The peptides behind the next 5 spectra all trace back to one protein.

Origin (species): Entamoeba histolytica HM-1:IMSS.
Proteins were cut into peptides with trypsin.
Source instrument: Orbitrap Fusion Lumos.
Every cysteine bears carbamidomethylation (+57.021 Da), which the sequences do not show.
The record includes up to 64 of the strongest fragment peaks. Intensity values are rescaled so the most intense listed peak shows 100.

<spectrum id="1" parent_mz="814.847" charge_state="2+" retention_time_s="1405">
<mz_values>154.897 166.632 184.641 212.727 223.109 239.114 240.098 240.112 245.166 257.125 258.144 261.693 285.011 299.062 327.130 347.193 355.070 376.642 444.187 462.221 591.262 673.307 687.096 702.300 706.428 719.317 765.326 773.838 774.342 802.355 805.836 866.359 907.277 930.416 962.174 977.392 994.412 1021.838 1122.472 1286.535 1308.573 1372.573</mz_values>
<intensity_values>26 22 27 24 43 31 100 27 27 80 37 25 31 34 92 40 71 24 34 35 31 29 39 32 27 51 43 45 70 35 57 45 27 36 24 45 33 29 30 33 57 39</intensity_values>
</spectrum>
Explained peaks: 347.193 [y3]; 462.221 [y4]; 591.262 [y5]; 719.317 [y6]; 866.359 [y7]; 994.412 [y8]; 1122.472 [y9]; 1372.573 [y11]; 257.125 [b2]; 258.144 [y2-H2O]; 702.300 [y6-NH3]; 802.355 [y7-CH4SO]; 930.416 [y8-CH4SO]; 977.392 [y8-NH3]; 1308.573 [y11-CH4SO]; 239.114 [b2-H2O]; 240.098 [b2-NH3]; 327.130 [b3-NH3]; 805.836 [precursor-H2O^2]
Putative peptide: QQSYQQM(ox)QEDAEK (confidence 99%)

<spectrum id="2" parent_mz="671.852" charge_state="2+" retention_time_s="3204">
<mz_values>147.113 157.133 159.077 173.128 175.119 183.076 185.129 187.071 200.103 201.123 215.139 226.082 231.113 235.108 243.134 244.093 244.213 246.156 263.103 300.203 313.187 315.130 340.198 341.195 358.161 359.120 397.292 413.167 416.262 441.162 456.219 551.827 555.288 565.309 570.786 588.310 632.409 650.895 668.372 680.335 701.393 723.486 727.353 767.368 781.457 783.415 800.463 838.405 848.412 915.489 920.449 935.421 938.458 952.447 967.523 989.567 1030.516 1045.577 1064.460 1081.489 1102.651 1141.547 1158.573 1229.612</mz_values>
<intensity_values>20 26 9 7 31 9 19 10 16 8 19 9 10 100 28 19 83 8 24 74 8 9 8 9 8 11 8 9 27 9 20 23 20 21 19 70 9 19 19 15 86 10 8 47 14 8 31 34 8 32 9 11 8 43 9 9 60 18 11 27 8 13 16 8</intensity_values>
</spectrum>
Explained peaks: 175.119 [y1]; 246.156 [y2]; 416.262 [y4]; 588.310 [y6]; 701.393 [y7]; 800.463 [y8]; 915.489 [y9]; 1030.516 [y10]; 1158.573 [y11]; 1229.612 [y12]; 185.129 [b2]; 313.187 [b3]; 1141.547 [y11-NH3]; 570.786 [y11-H2O^2]; 157.133 [a2]; 244.093 [int. GDA]; 315.130 [int. AQD]; 359.120 [int. QDD]
Putative peptide: LAQDDVLGDAVAR (confidence 99%)
Probably co-isolated: DFENASDNYLR (2+, m/z 672.30): 263.103 [b2]; 565.309 [y4]; 680.335 [y5]; 767.368 [y6]; 838.405 [y7]; 952.447 [y8]; 1081.489 [y9]

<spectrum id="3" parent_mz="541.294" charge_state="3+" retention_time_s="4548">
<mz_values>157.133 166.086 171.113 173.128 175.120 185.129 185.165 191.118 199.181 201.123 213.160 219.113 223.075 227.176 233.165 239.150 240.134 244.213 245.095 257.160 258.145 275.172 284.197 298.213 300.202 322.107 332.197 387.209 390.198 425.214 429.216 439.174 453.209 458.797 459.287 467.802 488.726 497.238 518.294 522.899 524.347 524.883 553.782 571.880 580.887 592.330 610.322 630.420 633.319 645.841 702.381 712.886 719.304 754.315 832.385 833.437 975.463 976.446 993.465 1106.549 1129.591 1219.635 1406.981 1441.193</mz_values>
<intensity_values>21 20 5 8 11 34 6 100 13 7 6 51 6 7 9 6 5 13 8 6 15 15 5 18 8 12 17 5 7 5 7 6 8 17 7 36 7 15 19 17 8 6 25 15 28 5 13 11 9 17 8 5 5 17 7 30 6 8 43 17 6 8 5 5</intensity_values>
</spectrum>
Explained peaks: 275.172 [y2]; 390.198 [y3]; 518.294 [y4]; 633.319 [y5]; 833.437 [y7]; 993.465 [y8]; 497.238 [y8^2]; 1106.549 [y9]; 553.782 [y9^2]; 1219.635 [y10]; 610.322 [y10^2]; 645.841 [y11^2]; 702.381 [y12^2]; 219.113 [b2]; 332.197 [b3]; 257.160 [y2-H2O]; 258.145 [y2-NH3]; 975.463 [y8-H2O]; 976.446 [y8-NH3]; 488.726 [y8-NH3^2]; 191.118 [a2]; 157.133 [int. LA-CO]; 173.128 [int. SL-CO]; 185.129 [int. LA]; 199.181 [int. LL-CO]; 201.123 [int. SL]; 227.176 [int. LL]; 298.213 [int. LAL]; 387.209 [int. LLC]
Putative peptide: AFLALLCSLDKDQK (confidence 99%)

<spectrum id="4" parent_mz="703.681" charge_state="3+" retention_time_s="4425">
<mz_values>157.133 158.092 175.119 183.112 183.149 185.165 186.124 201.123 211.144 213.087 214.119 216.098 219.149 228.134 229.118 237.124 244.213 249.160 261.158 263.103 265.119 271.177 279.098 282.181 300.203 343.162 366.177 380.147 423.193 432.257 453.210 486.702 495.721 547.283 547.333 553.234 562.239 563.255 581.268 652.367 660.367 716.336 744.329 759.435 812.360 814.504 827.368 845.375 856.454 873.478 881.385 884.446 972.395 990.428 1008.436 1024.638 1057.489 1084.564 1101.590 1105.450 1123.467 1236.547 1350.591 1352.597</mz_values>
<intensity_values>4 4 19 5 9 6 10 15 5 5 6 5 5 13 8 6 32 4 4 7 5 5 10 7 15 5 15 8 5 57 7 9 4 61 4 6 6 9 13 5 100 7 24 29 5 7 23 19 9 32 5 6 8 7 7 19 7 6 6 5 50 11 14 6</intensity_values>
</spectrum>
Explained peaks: 175.119 [y1]; 432.257 [y4]; 547.283 [y5]; 660.367 [y6]; 759.435 [y7]; 873.478 [y8]; 1101.590 [y10]; 229.118 [b2]; 366.177 [b3]; 453.210 [b4]; 581.268 [b5]; 744.329 [b6]; 845.375 [b7]; 423.193 [b7^2]; 1008.436 [b8]; 1123.467 [b9]; 562.239 [b9^2]; 1236.547 [b10]; 1350.591 [b11]; 158.092 [y1-NH3]; 271.177 [y2-NH3]; 856.454 [y8-NH3]; 1084.564 [y10-NH3]; 563.255 [b5-H2O]; 827.368 [b7-H2O]; 990.428 [b8-H2O]; 495.721 [b8-H2O^2]; 1105.450 [b9-H2O]; 553.234 [b9-H2O^2]; 716.336 [b12-H2O^2]; 201.123 [a2]; 186.124 [int. NV-CO]; 214.119 [int. NV]; 216.098 [int. SQ]; 228.134 [int. LN]; 237.124 [int. YT-CO]; 265.119 [int. YT]; 279.098 [int. YD]; 343.162 [int. DLN]; 380.147 [int. TYD]
Putative peptide: DIHSQYTYDLNVLDGSIR (confidence 99%)

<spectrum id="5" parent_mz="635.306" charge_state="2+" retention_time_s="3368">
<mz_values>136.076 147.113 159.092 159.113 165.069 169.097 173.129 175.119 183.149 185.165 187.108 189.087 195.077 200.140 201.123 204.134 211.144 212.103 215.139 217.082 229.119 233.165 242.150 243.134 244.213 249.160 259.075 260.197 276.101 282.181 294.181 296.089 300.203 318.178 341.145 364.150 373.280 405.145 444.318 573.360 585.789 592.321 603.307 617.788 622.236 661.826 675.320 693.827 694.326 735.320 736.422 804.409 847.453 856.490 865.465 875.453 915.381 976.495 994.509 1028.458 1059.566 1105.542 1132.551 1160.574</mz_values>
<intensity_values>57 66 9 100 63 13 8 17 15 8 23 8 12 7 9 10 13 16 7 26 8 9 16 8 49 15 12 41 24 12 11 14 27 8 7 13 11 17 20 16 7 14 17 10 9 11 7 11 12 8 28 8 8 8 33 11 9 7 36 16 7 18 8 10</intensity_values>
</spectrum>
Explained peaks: 147.113 [y1]; 260.197 [y2]; 373.280 [y3]; 444.318 [y4]; 573.360 [y5]; 736.422 [y6]; 865.465 [y7]; 994.509 [y8]; 276.101 [b2]; 405.145 [b3]; 847.453 [y7-H2O]; 976.495 [y8-H2O]; 1105.542 [y9-NH3]; 212.103 [b2-CH4SO]; 259.075 [b2-NH3]; 341.145 [b3-CH4SO]; 603.307 [precursor-CH4SO^2]; 364.150 [int. YEA]; 136.076 [imm Y]
Putative peptide: M(ox)QEEYEALLK (confidence 99%)

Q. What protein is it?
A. Uncharacterized protein (EHI_177190, C4LY33).

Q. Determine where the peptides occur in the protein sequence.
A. AFLALLCSLDKDQK (30-43), LAQDDVLGDAVAR (129-141), MQEEYEALLK (215-224), DIHSQYTYDLNVLDGSIR (333-350), QQSYQQMQEDAEK (465-477).

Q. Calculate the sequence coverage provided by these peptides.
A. The protein has 713 residues and they cover 68 of them (10%).